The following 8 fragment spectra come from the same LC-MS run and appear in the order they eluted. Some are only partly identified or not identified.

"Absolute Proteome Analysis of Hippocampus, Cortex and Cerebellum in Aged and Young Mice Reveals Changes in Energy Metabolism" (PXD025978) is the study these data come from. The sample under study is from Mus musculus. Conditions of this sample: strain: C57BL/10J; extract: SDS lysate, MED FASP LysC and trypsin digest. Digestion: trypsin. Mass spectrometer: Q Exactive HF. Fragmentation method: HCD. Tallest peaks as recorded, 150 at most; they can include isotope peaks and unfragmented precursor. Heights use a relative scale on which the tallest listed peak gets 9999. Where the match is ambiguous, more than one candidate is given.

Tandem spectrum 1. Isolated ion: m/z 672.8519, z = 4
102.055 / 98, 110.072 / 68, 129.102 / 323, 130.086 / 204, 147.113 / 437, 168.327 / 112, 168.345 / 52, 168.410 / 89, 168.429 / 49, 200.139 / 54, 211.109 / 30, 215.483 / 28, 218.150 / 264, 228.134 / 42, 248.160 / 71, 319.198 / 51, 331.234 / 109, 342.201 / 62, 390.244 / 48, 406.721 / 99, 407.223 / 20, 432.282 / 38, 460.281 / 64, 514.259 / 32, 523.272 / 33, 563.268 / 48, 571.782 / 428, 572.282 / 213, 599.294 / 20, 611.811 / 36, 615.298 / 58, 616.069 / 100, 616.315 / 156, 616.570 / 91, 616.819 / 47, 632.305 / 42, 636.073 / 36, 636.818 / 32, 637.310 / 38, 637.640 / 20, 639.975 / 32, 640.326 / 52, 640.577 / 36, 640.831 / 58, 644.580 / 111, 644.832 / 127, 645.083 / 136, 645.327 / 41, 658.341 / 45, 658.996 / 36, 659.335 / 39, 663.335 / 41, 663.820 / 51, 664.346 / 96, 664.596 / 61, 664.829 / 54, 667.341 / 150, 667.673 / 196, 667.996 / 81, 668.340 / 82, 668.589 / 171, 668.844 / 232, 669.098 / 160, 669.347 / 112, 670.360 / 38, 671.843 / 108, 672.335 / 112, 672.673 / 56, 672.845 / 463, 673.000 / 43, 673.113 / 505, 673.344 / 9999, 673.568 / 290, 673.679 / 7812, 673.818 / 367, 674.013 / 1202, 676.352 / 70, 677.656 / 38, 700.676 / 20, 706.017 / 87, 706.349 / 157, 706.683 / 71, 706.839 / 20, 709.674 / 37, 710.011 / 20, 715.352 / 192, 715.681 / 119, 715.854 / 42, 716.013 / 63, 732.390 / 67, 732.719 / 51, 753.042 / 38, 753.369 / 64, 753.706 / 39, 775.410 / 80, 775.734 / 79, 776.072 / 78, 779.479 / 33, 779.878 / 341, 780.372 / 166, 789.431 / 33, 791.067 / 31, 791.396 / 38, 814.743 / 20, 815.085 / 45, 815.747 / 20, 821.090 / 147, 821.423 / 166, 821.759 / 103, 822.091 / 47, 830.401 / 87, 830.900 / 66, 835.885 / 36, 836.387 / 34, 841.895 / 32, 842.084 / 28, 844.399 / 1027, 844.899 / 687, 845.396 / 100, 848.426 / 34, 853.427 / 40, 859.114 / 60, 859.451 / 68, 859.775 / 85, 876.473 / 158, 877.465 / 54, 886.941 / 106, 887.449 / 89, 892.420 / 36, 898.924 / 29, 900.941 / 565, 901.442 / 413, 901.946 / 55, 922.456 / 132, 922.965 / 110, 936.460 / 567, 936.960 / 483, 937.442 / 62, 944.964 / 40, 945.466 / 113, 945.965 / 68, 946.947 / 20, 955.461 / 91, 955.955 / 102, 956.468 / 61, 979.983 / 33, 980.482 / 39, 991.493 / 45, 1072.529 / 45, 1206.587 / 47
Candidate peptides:
1. INHEGEVNRARYMPQNPHIIATK (probable)
Matched intensity: 13% | From protein: Histone-binding protein RBBP7 (Rbbp7, Q60973) | Position in protein: 120-142
Labelled peaks: 102.055 is imm. E; 110.072 is imm. H; 129.102 is y1-H2O; 130.086 is y1-NH3; 147.113 is y1; 200.139 is a2; 211.109 is b2-NH3; 228.134 is b2; 248.160 is y2; 319.198 is y3; 390.244 is y7^2; 432.282 is y4; 599.294 is b15^3; 616.069 is y21^4; 616.315 is y21^4 isotope; 616.570 is y21^4 2nd isotope; 616.819 is y21^4 3rd isotope; 637.310 is b16^3; 637.640 is b16^3 isotope; 644.580 is y22^4; 644.832 is y22^4 isotope; 645.083 is y22^4 2nd isotope; 668.589 is prec-NH3^4; 668.844 is prec-NH3^4 isotope; 669.098 is prec-NH3^4 2nd isotope; 669.347 is prec-NH3^4 3rd isotope; 670.360 is y17^3; 715.352 is b18^3; 715.681 is b18^3 isotope; 716.013 is b18^3 2nd isotope; 732.390 is y19^3; 732.719 is y19^3 isotope; 753.042 is b19^3; 775.410 is y20^3; 779.479 is y7; 821.090 is y21^3; 821.423 is y21^3 isotope; 821.759 is y21^3 2nd isotope; 822.091 is y21^3 3rd isotope; 859.114 is y22^3; 859.451 is y22^3 isotope; 946.947 is b16-NH3^2; 955.461 is b16^2; 955.955 is b16^2 isotope; 1072.529 is b18^2
Probably mixed in: RRQLEESQDSLSEELAK (3+), giving 218.150 is y2; 331.234 is y3; 460.281 is y4; 676.352 is y6; 876.473 is y8; 991.493 is y9; 1206.587 is y11

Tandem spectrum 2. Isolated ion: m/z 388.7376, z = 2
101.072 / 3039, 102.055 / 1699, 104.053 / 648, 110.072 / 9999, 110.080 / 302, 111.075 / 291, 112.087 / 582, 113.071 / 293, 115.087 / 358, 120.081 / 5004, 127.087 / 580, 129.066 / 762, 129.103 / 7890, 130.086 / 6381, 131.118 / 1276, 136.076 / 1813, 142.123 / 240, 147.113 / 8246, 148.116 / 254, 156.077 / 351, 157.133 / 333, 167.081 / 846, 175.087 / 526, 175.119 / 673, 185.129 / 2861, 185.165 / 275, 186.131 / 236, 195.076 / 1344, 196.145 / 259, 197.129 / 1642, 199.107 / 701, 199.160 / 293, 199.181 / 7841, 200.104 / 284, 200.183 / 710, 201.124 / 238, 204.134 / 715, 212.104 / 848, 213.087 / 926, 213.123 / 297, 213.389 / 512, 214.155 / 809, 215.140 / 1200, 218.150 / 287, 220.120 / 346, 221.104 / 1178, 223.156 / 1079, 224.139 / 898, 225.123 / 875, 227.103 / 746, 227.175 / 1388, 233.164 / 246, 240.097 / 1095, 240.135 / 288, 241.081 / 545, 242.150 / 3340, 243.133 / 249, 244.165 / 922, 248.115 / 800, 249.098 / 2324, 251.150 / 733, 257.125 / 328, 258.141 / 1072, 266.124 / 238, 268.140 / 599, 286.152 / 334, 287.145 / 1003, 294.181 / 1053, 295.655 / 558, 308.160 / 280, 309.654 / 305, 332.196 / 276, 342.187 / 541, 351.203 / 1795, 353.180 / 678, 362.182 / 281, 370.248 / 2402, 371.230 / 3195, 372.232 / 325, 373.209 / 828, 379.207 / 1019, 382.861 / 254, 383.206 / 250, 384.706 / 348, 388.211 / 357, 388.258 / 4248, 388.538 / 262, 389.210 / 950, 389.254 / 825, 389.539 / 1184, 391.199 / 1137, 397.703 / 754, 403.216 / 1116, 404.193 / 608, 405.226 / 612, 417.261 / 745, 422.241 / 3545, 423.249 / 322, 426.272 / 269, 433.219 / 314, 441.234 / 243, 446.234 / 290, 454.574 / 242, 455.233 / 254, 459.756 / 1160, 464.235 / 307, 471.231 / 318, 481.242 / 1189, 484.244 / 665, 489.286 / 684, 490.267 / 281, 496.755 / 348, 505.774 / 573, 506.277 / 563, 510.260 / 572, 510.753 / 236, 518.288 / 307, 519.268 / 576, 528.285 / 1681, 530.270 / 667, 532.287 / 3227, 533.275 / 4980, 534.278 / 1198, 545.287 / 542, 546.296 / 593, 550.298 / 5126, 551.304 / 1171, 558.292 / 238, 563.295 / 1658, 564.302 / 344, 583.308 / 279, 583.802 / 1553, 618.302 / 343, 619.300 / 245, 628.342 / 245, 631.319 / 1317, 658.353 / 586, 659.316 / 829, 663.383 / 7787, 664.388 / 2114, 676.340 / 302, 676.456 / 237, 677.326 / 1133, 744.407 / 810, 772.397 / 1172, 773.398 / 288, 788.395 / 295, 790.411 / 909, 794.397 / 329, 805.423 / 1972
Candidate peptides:
1. ILQAGFK (probable)
Matched intensity: 39% | From protein: Microtubule-associated protein RP/EB family member 1 (Mapre1, Q61166) | Position in protein: 77-83
Labelled peaks: 101.072 is imm. Q; 120.081 is imm. F; 129.103 is y1-H2O; 130.086 is y1-NH3; 147.113 is y1; 148.116 is y1 isotope; 199.181 is a2; 200.183 is a2 isotope; 227.175 is b2; 257.125 is internal-QAG; 294.181 is y2; 332.196 is y6^2; 351.203 is y3; 404.193 is internal-QAGF; 422.241 is y4; 426.272 is b4; 533.275 is y5-NH3; 534.278 is y5-NH3 isotope; 550.298 is y5; 551.304 is y5 isotope; 663.383 is y6; 664.388 is y6 isotope

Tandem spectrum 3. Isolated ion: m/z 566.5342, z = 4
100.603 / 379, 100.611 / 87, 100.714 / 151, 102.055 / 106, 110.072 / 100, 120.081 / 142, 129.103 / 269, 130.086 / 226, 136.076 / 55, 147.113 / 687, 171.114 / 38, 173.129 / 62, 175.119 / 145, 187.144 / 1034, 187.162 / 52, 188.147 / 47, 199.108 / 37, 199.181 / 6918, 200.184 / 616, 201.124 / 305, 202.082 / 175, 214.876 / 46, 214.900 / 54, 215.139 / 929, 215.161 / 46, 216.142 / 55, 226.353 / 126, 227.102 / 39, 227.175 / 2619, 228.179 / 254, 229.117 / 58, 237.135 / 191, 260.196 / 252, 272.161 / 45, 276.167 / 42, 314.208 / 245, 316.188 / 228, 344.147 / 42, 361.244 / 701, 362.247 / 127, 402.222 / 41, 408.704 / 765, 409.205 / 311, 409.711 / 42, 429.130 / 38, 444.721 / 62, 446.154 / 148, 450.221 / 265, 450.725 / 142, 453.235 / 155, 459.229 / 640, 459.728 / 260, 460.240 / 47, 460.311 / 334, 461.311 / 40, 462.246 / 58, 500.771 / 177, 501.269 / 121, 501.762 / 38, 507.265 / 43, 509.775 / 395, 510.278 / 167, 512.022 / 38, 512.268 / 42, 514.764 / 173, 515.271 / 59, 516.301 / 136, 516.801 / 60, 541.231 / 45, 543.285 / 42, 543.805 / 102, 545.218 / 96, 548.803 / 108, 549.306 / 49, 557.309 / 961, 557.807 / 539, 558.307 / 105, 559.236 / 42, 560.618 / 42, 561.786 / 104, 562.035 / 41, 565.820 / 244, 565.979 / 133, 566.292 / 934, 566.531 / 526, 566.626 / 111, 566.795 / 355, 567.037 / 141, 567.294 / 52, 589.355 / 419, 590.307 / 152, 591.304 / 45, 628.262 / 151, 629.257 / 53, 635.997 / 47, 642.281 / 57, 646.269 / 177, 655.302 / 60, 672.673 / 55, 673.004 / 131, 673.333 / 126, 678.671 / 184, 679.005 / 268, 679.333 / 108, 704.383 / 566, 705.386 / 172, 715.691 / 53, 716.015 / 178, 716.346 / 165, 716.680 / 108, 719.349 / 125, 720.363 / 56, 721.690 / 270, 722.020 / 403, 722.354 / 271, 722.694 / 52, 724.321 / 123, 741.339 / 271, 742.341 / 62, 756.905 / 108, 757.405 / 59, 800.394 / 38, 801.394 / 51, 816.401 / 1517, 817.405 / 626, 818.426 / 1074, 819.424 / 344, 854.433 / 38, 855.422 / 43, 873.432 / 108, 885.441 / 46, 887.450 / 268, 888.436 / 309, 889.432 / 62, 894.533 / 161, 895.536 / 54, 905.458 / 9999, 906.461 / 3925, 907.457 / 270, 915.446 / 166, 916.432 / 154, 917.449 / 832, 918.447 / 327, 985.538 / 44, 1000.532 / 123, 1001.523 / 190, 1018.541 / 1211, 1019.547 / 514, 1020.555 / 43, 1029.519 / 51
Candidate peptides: unidentified
Some peaks fit a peptide that may have been co-isolated: LLSNDEVTIK (2+), giving 147.113 is y1; 227.175 is b2; 260.196 is y2; 314.208 is b3; 361.244 is y3; 460.311 is y4; 589.355 is y5; 704.383 is y6; 818.426 is y7; 905.458 is y8; 1018.541 is y9

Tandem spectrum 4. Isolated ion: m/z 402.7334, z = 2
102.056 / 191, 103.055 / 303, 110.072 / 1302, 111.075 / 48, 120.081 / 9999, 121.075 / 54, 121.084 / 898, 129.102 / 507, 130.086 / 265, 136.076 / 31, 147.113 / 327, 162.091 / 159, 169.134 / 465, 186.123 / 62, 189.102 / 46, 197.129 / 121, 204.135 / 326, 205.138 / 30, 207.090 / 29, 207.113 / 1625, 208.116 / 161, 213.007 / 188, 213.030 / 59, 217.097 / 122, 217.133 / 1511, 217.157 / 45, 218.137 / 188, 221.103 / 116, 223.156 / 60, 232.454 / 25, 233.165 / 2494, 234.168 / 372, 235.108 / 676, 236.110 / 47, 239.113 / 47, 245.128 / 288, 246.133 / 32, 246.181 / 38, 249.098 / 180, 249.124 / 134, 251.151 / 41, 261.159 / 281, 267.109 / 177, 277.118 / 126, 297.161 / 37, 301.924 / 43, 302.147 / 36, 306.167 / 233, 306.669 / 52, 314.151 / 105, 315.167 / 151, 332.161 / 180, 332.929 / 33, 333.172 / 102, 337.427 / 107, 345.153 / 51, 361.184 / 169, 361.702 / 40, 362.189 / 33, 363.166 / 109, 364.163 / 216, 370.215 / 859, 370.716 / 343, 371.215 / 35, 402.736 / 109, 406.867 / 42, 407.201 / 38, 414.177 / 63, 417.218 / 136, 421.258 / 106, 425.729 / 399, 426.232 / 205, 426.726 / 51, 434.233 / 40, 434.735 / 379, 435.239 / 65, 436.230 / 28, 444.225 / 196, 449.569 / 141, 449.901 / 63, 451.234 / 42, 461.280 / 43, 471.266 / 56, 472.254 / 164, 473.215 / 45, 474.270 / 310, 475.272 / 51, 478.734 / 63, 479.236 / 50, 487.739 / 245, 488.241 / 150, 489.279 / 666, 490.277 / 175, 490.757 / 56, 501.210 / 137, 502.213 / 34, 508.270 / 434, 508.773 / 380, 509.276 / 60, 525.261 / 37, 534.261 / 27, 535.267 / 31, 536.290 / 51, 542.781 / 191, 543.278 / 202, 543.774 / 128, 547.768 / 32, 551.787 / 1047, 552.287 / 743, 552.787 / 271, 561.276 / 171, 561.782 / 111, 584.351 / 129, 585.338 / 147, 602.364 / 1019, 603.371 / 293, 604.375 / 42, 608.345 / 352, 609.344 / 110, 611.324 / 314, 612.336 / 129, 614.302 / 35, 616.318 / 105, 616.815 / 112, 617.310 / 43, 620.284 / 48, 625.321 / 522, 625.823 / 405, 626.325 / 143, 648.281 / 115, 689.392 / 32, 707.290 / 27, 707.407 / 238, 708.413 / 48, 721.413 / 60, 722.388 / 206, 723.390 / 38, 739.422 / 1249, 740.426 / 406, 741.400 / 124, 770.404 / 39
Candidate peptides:
1. TTIDRAK (unlikely)
2. IRTTEGK (unlikely)
The fragments do not clearly separate these candidates.
Labelled peaks (first sequence): 129.102 is y1-H2O; 130.086 is y1-NH3; 147.113 is y1; 471.266 is y4-H2O; 472.254 is y4-NH3; 489.279 is y4; 584.351 is y5-H2O; 585.338 is y5-NH3; 602.364 is y5; 603.371 is y5 isotope; 604.375 is y5 2nd isotope

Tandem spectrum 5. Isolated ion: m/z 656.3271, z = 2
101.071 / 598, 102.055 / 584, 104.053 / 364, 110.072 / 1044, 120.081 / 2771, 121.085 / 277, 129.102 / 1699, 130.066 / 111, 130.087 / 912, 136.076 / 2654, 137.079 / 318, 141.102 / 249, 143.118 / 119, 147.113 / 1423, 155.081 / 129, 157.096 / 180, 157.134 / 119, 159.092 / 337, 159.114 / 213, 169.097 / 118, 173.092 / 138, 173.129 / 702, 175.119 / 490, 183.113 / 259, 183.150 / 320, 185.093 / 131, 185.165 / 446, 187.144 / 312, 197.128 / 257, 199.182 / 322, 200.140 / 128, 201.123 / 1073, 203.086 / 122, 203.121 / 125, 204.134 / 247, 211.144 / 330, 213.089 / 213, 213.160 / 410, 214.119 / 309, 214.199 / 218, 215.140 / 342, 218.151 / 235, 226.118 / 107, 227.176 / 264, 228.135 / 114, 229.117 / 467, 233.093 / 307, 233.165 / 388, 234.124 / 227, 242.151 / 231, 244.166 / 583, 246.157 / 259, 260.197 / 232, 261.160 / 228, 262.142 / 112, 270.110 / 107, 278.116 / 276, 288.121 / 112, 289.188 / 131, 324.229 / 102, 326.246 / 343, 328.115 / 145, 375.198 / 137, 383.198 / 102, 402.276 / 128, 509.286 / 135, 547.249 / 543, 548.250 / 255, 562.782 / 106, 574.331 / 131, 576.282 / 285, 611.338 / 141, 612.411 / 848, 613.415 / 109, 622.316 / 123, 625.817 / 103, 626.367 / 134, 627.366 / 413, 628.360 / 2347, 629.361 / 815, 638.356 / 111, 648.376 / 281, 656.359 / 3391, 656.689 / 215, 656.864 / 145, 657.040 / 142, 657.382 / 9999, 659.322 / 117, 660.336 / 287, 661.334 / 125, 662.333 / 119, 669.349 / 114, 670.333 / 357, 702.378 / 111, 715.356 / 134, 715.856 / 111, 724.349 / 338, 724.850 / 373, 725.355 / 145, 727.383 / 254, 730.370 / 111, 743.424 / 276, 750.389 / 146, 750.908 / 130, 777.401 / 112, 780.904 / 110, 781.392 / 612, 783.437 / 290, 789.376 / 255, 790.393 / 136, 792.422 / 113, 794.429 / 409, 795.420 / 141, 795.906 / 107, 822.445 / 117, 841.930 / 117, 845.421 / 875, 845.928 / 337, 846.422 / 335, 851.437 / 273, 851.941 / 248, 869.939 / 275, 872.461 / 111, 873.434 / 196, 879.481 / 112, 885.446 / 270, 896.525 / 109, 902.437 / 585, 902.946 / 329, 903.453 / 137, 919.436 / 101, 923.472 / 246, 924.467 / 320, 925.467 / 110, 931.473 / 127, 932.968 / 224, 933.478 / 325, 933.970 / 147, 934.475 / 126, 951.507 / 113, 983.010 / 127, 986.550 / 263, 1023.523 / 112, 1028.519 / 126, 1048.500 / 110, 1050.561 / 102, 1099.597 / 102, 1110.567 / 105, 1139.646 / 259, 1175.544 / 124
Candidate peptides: unidentified

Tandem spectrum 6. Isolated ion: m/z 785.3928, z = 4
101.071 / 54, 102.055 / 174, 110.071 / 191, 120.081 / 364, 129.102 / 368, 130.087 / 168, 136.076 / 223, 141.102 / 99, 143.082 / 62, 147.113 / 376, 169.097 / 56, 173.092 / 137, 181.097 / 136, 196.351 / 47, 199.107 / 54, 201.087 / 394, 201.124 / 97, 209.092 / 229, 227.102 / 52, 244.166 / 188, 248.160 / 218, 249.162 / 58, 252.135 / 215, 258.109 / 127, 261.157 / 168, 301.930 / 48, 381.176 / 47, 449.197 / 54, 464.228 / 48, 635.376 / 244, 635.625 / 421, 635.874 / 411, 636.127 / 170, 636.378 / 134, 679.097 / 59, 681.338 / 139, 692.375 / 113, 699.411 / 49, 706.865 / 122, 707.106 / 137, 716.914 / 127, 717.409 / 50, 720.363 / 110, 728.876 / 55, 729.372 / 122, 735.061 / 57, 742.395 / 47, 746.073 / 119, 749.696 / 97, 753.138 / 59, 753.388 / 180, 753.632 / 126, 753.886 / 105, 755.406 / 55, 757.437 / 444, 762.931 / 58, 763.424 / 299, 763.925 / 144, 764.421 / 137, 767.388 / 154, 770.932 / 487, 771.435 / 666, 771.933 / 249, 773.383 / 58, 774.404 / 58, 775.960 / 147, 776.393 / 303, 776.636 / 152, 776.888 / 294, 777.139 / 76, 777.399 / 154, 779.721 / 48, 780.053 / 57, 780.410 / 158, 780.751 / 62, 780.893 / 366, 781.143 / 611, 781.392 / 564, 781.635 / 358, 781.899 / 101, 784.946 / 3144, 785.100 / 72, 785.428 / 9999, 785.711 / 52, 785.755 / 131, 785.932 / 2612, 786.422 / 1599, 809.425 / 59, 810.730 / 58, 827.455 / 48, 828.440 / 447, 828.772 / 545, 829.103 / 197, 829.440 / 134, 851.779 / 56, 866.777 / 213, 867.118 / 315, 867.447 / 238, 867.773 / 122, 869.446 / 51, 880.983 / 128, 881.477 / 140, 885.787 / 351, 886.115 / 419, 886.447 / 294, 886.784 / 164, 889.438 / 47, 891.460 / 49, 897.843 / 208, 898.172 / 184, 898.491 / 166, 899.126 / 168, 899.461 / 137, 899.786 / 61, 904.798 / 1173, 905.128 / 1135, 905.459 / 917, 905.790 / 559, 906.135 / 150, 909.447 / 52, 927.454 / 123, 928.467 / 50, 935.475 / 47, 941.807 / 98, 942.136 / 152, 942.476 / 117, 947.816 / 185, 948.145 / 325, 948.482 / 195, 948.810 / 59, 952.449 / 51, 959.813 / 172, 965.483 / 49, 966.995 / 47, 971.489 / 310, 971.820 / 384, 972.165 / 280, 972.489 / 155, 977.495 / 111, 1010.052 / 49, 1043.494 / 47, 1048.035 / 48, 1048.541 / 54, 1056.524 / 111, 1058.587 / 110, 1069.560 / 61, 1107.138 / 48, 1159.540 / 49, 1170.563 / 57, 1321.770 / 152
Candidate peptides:
1. EPAEGGDGSHRLGDAQEMRAVVLAGFGGLNK (confident)
Matched intensity: 32% | From protein: Synaptic vesicle membrane protein VAT-1 homolog-like (Vat1l, Q80TB8) | Position in protein: 23-53
Labelled peaks: 101.071 is imm. Q; 102.055 is a1; 110.071 is imm. H; 120.081 is imm. F; 129.102 is y1-H2O; 130.087 is y1-NH3; 147.113 is y1; 199.107 is a2; 209.092 is b2-H2O; 227.102 is b2; 258.109 is internal-AEG; 261.157 is y2; 692.375 is y7; 716.914 is y14^2; 763.424 is y8; 764.421 is y8 isotope; 780.410 is y22^3; 780.751 is y22^3 isotope; 780.893 is prec-H2O^4; 781.143 is prec-NH3^4; 781.392 is prec-NH3^4 isotope; 781.635 is prec-NH3^4 2nd isotope; 809.425 is y23^3; 828.440 is y24^3; 828.772 is y24^3 isotope; 829.103 is y24^3 2nd isotope; 829.440 is y24^3 3rd isotope; 866.777 is y25^3; 867.118 is y25^3 isotope; 867.447 is y25^3 2nd isotope; 880.983 is y17^2; 881.477 is y17^2 isotope; 885.787 is y26^3; 886.115 is y26^3 isotope; 886.447 is y26^3 2nd isotope; 886.784 is y26^3 3rd isotope; 904.798 is y27^3; 905.128 is y27^3 isotope; 905.459 is y27^3 2nd isotope; 905.790 is y27^3 3rd isotope; 947.816 is y28^3; 948.145 is y28^3 isotope; 948.482 is y28^3 2nd isotope; 948.810 is y28^3 3rd isotope; 966.995 is y19^2; 971.489 is y29^3; 971.820 is y29^3 isotope

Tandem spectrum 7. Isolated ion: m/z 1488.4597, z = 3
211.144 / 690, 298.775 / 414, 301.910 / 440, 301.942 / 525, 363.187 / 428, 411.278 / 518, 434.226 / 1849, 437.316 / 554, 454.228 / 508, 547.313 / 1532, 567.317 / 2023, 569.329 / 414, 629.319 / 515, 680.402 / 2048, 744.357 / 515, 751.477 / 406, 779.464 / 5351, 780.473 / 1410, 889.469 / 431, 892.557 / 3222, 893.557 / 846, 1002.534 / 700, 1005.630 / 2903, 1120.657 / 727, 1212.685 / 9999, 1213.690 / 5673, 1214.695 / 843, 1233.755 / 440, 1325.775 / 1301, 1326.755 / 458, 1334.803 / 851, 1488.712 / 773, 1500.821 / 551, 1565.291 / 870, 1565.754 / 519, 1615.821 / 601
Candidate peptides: unidentified

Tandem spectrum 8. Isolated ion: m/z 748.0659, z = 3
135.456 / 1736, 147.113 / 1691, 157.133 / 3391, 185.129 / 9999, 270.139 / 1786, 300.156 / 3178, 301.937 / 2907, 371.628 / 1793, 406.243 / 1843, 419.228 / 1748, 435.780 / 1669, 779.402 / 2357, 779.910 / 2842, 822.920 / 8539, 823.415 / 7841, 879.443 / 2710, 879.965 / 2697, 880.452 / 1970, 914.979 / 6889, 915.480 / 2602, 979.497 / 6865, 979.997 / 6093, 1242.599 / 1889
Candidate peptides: no confident match